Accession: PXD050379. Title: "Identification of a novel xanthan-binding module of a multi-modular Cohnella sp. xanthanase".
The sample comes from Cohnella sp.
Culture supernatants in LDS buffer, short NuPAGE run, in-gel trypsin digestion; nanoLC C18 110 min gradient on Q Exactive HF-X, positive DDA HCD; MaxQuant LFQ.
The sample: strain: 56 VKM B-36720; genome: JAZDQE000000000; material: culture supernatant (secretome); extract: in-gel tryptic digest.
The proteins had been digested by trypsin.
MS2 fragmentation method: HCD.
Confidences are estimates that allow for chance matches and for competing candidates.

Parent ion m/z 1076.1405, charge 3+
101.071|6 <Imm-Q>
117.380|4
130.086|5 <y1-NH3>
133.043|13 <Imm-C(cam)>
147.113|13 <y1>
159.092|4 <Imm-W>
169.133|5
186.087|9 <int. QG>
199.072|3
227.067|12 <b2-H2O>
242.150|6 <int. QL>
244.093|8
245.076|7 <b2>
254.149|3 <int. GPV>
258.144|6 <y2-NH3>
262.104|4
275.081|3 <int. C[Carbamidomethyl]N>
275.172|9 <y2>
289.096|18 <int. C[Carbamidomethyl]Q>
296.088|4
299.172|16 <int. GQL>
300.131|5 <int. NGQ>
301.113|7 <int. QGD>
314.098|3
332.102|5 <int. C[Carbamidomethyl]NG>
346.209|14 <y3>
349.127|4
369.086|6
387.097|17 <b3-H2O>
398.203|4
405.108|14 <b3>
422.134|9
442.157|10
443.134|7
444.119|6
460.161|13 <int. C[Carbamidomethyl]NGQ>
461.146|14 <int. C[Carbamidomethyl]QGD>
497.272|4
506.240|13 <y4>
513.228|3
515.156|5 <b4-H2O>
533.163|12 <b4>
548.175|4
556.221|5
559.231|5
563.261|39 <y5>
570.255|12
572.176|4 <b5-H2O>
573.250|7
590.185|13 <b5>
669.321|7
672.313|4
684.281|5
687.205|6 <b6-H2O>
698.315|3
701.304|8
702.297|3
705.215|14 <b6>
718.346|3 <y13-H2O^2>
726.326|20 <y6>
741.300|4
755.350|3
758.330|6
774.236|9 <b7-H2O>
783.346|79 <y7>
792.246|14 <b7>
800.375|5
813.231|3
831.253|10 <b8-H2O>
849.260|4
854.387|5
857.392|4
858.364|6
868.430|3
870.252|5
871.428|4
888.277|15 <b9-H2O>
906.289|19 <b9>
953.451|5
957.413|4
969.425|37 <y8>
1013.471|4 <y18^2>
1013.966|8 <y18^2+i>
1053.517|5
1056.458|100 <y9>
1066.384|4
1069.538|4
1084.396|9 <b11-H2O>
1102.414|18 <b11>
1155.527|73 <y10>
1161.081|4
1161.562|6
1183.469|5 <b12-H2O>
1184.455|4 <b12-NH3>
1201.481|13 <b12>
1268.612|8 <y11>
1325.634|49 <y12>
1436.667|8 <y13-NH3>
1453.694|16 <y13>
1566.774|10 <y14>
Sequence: [Acetyl]-DSC[Carbamidomethyl]QGDSGGPVVC[Carbamidomethyl]NGQLQGIVSWGYGC[Carbamidomethyl]AQK
Match confidence: 85%
Could also be: something else (15%)
PTMs: acetylation on the N-terminus, carbamidomethylation on C3, carbamidomethylation on C13 and carbamidomethylation on C27
Formula: C133H204N40O48S3
Error: +2.6 ppm
Share of listed intensity explained: 79%
Bonds covered: 23 of 29